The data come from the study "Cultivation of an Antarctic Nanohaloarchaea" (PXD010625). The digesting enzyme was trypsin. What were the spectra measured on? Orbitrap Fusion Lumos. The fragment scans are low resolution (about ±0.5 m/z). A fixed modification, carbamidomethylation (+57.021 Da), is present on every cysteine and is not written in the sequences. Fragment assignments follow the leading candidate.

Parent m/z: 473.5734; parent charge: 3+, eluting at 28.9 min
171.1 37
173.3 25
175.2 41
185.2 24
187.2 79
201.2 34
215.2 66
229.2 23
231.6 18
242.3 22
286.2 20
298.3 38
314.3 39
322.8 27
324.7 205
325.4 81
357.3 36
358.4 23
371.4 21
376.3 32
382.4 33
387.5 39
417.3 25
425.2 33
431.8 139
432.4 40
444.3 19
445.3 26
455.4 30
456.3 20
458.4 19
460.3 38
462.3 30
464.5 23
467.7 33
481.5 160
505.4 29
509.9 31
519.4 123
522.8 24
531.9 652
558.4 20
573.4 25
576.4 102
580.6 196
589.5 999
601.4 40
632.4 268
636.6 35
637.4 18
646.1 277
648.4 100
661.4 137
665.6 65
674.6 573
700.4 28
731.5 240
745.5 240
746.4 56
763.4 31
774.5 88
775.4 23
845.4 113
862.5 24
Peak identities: 175.2 y(1) | 462.3 y(3) | 648.4 y(5) | 324.7 y(5)²⁺ | 763.4 y(6) | 382.4 y(6)²⁺ | 862.5 y(7) | 431.8 y(7)²⁺ | 481.5 y(8)²⁺ | 531.9 y(9)²⁺ | 589.5 y(10)²⁺ | 646.1 y(11)²⁺ | 674.6 y(12)²⁺ | 242.3 b(3) | 357.3 b(4) | 845.4 y(7)-NH3 | 580.6 y(10)-H2O²⁺
Top candidate: AGLDTVVDGEMRR
Confidence in the match: almost certain, 99%
Mods: none; Formula: C57H99N19O21S; Calculated monoisotopic mass: 1417.6984 Da; Mass error: +0.0 ppm; Matched intensity: 59%; Bonds covered: 10 of 12; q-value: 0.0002; Order not shown by the fragments: G9-E10, M11-R12